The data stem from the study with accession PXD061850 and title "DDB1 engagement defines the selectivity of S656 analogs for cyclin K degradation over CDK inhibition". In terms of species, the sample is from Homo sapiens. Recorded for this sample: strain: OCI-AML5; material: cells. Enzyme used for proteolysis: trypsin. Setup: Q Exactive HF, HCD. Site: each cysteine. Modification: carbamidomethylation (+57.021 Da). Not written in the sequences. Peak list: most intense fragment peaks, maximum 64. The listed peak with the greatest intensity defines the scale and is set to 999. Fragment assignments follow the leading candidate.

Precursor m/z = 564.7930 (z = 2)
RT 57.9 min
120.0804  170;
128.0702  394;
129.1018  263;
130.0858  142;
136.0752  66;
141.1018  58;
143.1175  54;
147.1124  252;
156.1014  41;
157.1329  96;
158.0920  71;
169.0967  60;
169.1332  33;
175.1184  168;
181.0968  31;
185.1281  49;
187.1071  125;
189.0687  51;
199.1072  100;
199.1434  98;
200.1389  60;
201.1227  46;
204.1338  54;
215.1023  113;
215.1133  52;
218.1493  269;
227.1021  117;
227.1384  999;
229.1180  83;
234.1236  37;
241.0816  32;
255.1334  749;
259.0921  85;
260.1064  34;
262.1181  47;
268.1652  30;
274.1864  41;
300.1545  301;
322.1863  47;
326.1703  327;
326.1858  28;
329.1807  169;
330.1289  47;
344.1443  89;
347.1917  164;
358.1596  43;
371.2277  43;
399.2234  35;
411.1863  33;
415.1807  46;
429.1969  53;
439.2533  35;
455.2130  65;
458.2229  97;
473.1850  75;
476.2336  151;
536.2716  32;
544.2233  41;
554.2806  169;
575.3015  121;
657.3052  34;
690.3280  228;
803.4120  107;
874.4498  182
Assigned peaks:
147.1124 y1 +K
218.1493 y2 +A
347.1917 y3 +E
476.2336 y4 +E
575.3015 y5 +V
690.3280 y6 +D
803.4120 y7 +I
874.4498 y8 +A
255.1334 b2 +(+26.02)-VE
326.1703 b3 +A
439.2533 b4 +I
554.2806 b5 +D
129.1018 y1-H2O
130.0858 y1-NH3
200.1389 y2-H2O
201.1227 y2-NH3
329.1807 y3-H2O
458.2229 y4-H2O
536.2716 b5-H2O
227.1384 a2
157.1329 internal-AI-CO
185.1281 internal-AI
187.1071 internal-DV-CO
215.1023 internal-DV
229.1180 internal-ID
241.0816 internal-EE-H2O
259.0921 internal-EE
300.1545 internal-AID
330.1289 internal-EEA
344.1443 internal-DVE
358.1596 internal-VEE
399.2234 internal-AIDV
429.1969 internal-EAID
473.1850 internal-DVEE
Proposed sequence: (+26.02)-VEAIDVEEAK
Estimated confidence: 90%
Modifications: an acetaldehyde adduct on the N-terminus; Calculated monoisotopic mass: 1127.5710 Da; Precursor mass error: +0.4 ppm; Bond coverage: 8 of 9; Protein: DNA replication licensing factor MCM4 (MCM4, P33991); Measured neutral mass: 1127.571 Da; Order not shown by the fragments: V1-E2